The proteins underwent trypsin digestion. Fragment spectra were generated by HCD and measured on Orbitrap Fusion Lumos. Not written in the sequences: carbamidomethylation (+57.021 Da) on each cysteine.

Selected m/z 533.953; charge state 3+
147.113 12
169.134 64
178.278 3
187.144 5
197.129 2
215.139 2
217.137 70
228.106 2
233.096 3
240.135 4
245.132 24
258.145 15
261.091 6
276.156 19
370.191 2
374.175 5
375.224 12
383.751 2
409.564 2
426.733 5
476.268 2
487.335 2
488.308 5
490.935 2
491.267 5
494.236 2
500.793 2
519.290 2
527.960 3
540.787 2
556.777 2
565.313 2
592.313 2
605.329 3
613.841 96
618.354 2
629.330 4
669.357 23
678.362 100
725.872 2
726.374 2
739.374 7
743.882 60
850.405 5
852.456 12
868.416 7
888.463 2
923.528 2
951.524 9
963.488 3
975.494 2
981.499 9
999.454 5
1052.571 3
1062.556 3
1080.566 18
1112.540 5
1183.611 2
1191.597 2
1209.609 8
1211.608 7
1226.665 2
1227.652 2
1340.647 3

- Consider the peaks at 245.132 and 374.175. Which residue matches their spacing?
  The two peaks differ by 129.043; this matches glutamate (E), residue mass 129.043.

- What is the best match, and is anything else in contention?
  1) LMEPERLNEIVEK - very strong

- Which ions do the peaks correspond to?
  {"147.113": "y1", "217.137": "a2", "233.096": "int ME-28", "245.132": "b2", "258.145": "y2-18", "261.091": "int ME", "276.156": "y2", "374.175": "b3", "375.224": "y3", "409.564": "y10^3", "488.308": "y4", "500.793": "y8^2", "556.777": "b9^2", "565.313": "y9^2", "605.329": "y10-17^2", "613.841": "y10^2", "669.357": "y11-18^2", "678.362": "y11^2", "739.374": "int PERLNE", "743.882": "y12^2", "1112.540": "b9", "1226.665": "y10"}